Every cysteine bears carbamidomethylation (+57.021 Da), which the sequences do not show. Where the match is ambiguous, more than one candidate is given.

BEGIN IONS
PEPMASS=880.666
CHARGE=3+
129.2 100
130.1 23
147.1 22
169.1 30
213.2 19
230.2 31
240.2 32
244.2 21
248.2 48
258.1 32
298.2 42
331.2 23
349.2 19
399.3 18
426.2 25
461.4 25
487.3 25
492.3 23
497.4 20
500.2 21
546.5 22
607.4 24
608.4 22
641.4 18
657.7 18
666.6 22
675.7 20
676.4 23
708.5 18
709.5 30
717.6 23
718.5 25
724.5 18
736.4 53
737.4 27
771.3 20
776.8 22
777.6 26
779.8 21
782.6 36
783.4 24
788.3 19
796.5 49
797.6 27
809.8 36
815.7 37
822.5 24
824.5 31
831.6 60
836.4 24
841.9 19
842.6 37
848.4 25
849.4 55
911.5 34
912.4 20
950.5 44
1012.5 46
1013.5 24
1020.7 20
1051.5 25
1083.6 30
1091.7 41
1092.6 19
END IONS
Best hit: KSDGVKES[Phospho]SES[Phospho]T[Phospho]NTTIEDEDTK
Certainty: speculative, 25%
Other possibilities: KSDGVKESS[Phospho]ES[Phospho]T[Phospho]NTTIEDEDTK [speculative, 25%]; KSDGVKES[Phospho]S[Phospho]ES[Phospho]TNTTIEDEDTK [speculative, 20%]; KSDGVKES[Phospho]S[Phospho]EST[Phospho]NTTIEDEDTK [speculative, 15%]
The peaks do not settle the modification site.
Organism: Homo sapiens; Observed mass: 2638.976 Da
Ions assigned (top candidate): y1 (147.1), y2 (248.2), y4 (492.3), y5 (607.4), y6 (736.4), y7 (849.4), y8 (950.5), y9 (1051.5), b3 (331.2), b5 (487.3), b5++ (244.2), b8 (911.5), y1-H2O (129.2), y12-H3PO4++ (708.5), parent-H3PO4+++ (848.4), y6 isotope (737.4), b8 isotope (912.4)

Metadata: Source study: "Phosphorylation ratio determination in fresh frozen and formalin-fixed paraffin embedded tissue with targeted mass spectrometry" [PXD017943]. Sample source (organism): Homo sapiens. Sample details: material: fresh frozen brain tissue; clinical group: normal brain. Run on Orbitrap Fusion Lumos. Fragment tolerance: 0.5 m/z.